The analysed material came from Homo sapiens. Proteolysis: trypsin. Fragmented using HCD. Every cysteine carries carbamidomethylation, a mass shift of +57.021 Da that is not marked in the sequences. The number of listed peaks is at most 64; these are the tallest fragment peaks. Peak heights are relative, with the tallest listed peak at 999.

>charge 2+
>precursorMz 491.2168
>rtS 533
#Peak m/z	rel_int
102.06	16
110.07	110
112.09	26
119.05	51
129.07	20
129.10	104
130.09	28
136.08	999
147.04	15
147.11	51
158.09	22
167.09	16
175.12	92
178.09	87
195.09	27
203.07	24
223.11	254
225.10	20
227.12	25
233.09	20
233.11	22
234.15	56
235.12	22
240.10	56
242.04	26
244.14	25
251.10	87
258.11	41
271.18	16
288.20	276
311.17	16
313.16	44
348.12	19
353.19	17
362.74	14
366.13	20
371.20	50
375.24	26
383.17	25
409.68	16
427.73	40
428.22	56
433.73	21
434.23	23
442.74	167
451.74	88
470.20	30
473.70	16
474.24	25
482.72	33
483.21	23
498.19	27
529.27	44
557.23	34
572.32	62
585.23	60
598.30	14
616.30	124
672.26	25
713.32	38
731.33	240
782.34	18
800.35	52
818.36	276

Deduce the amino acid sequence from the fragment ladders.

The precursor at m/z 491.2168 with charge 2+ has a neutral mass of 980.419 Da.

y series | from C-terminus | start H2O + H+ (19.018):
y1 147.11: +128.09 = K
y2 234.15: +87.04 = S
y3 371.20: +137.05 = H
y4 428.22: +57.02 = G
y5 529.27: +101.05 = T
y6 616.30: +87.03 = S
y7 731.33: +115.03 = D
y8 818.36: +87.03 = S
Step from the last y ion to MH+: 163.07 = Y

b ladder as read from the N-terminus, with a proton (1.007) as the base:
b2 251.10: +250.09 = a mass that would fit S + Y
b3 366.13: +115.03 = D

Matched to YSDSTGHSK, 980.420 Da calc.

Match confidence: 99%
Fragment assignments:
immonium H 110.07
y1-H2O 129.10
y1-NH3 130.09
immonium Y 136.08
y1 147.11
int(GH-CO) 167.09
int(GH) 195.09
int(SD) 203.07
a2 223.11
int(HS) 225.10
b2-H2O 233.09
y2 234.15
b2 251.10
b3-H2O 348.12
y3-H2O 353.19
b3 366.13
y3 371.20
int(STGH) 383.17
y8++ 409.68
y4 428.22
y5 529.27
y6-H2O 598.30
y6 616.30
y7-H2O 713.32
y7 731.33
y8-H2O 800.35
y8 818.36